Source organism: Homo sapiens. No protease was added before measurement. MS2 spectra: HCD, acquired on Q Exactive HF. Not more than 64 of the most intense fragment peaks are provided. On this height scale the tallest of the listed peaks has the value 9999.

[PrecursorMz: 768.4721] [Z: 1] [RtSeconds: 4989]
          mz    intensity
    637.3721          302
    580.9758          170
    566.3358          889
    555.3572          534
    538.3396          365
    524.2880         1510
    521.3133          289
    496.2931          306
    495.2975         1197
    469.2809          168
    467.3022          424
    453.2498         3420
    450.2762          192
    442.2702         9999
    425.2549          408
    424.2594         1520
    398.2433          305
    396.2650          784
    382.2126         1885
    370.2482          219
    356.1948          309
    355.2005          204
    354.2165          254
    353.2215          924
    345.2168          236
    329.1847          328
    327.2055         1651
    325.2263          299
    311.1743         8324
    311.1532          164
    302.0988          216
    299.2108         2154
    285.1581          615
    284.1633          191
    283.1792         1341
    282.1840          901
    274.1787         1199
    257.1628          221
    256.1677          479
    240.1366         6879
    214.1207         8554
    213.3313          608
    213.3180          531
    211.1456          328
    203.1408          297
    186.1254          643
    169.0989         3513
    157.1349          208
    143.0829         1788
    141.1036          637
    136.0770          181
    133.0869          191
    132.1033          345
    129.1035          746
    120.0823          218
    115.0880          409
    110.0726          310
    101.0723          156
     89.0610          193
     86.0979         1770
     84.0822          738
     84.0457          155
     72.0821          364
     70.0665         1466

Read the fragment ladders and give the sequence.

Precursor (1+) at m/z 768.4721: neutral mass 767.465 Da.

y series, C-terminal residue first, counted from water plus a proton (19.018):
y1 132.1033: +113.0855 = L/I
y2 203.1408: +71.0375 = A
y3 274.1787: +71.0379 = A
y4 345.2168: +71.0381 = A
y5 442.2702: +97.0534 = P
y6 555.3572: +113.0870 = L/I
From the last y ion to the intact peptide (MH+): 213.11 = possibly G + R, or N + V (order not shown)

Beginning at a proton (1.007), read the b ions from the N-terminus:
b2 143.0829: +142.0756 = maybe A + A
b3 214.1207: +71.0378 = A
b4 327.2055: +113.0848 = L/I
b5 424.2594: +97.0539 = P
b6 495.2975: +71.0381 = A
b7 566.3358: +71.0383 = A
b8 637.3721: +71.0363 = A
From the final b ion to the full peptide (MH+, water subtracted): 113.09 = L/I

So far the sequence reads [gap 142.0756]ALPAAAL, with masses in place of the unread parts. L stands for leucine or isoleucine, which have the same mass.

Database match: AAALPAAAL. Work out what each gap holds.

142.0756: AA, 142.074 by calculation
Whole peptide: calculated 767.454 Da, measured 767.465.

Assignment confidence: 0.90
Competing matches: VNLPAAAL (0.05)
Peak assignments (top candidate): 70.0665 = imm(P), 86.0979 = imm(L/I), 115.0880 = a2, 132.1033 = y1, 141.1036 = internal PA-CO, 143.0829 = b2, 169.0989 = internal PA, 186.1254 = a3, 203.1408 = y2, 211.1456 = internal LP, 214.1207 = b3, 240.1366 = internal PAA, 256.1677 = y3-H2O, 274.1787 = y3, 282.1840 = internal ALP, 299.2108 = a4, 311.1743 = internal PAAA, 327.2055 = b4, 345.2168 = y4, 353.2215 = internal AALP, 396.2650 = a5, 424.2594 = b5, 442.2702 = y5, 467.3022 = a6, 495.2975 = b6, 496.2931 = b6 isotope, 538.3396 = a7, 555.3572 = y6, 566.3358 = b7, 637.3721 = b8